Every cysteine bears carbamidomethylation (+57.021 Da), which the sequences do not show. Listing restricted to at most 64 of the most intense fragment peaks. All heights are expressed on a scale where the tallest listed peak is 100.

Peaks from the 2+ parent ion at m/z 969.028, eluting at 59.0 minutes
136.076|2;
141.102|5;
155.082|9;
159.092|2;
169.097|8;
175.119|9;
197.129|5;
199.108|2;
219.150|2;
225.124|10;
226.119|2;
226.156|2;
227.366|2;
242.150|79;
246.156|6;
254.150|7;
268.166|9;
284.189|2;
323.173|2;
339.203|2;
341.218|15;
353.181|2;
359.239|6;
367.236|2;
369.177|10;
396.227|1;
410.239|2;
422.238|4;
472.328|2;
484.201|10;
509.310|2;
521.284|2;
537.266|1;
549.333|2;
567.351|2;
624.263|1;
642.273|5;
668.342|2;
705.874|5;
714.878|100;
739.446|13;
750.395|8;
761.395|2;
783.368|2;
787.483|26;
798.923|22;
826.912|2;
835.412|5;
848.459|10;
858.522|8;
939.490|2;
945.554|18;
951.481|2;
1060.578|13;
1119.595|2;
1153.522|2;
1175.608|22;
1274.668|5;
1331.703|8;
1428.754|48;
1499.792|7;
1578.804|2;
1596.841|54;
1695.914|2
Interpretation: LQVPAPGVDDSAPFALIAR [99%]
PTMs: none; Elemental formula: C88H141N23O26; Intensity explained: 89%; Bonds covered: 15 of 18
Peak assignments: 175.119 [y1] | 246.156 [y2] | 359.239 [y3] | 472.328 [y4] | 787.483 [y7] | 858.522 [y8] | 945.554 [y9] | 1060.578 [y10] | 1175.608 [y11] | 1274.668 [y12] | 1331.703 [y13] | 1428.754 [y14] | 714.878 [y14 2+] | 1499.792 [y15] | 750.395 [y15 2+] | 1596.841 [y16] | 798.923 [y16 2+] | 1695.914 [y17] | 848.459 [y17 2+] | 242.150 [b2] | 341.218 [b3] | 509.310 [b5] | 1578.804 [b16] | 705.874 [y14-H2O 2+] | 225.124 [b2-NH3] | 141.102 [internal-PA-CO] | 155.082 [internal-PG] | 169.097 [internal-PA] | 197.129 [internal-VP] | 226.119 [internal-APG] | 254.150 [internal-PGV] | 268.166 [internal-VPA] | 323.173 [internal-PAPG] | 369.177 [internal-PGVD] | 396.227 [internal-QVPA] | 422.238 [internal-PAPGV] | 484.201 [internal-PGVDD] | 537.266 [internal-PAPGVD]

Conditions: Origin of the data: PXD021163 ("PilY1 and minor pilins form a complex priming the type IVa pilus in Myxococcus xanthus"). Biological source: Myxococcus xanthus DK 1622. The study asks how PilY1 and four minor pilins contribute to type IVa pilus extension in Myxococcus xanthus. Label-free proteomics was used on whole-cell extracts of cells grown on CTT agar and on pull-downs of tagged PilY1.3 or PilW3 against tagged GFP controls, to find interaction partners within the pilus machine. Recorded for this sample: strain: DK1622 derivative. Digestion was done with trypsin. Note that the instrument was Q Exactive.